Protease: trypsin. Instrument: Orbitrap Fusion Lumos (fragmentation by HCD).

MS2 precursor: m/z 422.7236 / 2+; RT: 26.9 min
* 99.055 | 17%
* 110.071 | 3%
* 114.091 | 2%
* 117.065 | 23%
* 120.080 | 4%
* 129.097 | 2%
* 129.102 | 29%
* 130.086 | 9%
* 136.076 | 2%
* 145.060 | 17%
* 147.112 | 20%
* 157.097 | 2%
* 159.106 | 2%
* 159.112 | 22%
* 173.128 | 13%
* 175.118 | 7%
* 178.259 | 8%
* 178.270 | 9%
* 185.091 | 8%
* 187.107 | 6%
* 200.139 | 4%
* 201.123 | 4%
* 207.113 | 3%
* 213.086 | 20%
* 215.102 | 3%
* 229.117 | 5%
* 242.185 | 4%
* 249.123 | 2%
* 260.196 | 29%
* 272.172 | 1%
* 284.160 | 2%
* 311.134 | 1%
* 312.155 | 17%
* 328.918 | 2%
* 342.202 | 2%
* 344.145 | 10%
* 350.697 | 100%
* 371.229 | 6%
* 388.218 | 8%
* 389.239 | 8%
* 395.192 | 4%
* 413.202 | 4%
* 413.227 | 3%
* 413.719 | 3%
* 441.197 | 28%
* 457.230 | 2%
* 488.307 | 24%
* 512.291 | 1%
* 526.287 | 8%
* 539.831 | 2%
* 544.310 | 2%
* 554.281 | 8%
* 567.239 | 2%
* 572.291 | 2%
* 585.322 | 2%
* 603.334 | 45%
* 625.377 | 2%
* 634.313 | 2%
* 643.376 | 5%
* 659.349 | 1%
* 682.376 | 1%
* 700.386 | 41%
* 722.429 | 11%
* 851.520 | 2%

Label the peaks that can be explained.
| m/z | ion |
|---|---|
| 147.112 | y1 +K |
| 260.196 | y2 +L |
| 389.239 | y3 +E |
| 488.307 | y4 +V |
| 603.334 | y5 +D |
| 700.386 | y6 +P |
| 350.697 | y6^2 |
| 145.060 | b2 +GS |
| 129.102 | y1-18 |
| 130.086 | y1-17 |
| 242.185 | y2-18 |
| 371.229 | y3-18 |
| 585.322 | y5-18 |
| 682.376 | y6-18 |
| 567.239 | b6-18 |
| 117.065 | a2 |
| 413.719 | prec-18^2 |
| 157.097 | internal SP-28 |
| 185.091 | internal SP |
| 201.123 | internal VE-28 |
| 213.086 | internal PD |
| 215.102 | internal DV |
| 229.117 | internal VE |
| 312.155 | internal PDV |
| 342.202 | internal VEL |
| 344.145 | internal DVE |
| 441.197 | internal PDVE |
| 457.230 | internal DVEL |
| 554.281 | internal PDVEL |

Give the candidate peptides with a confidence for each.
GSPDVELK
Confidence: 0.99
Further peaks fit a co-eluting peptide: SVNIKPLVTHR/3 at m/z 421.92, with y1 175.118, b2 187.107, y3 413.227, y4 512.291, y5 625.377, y6 722.429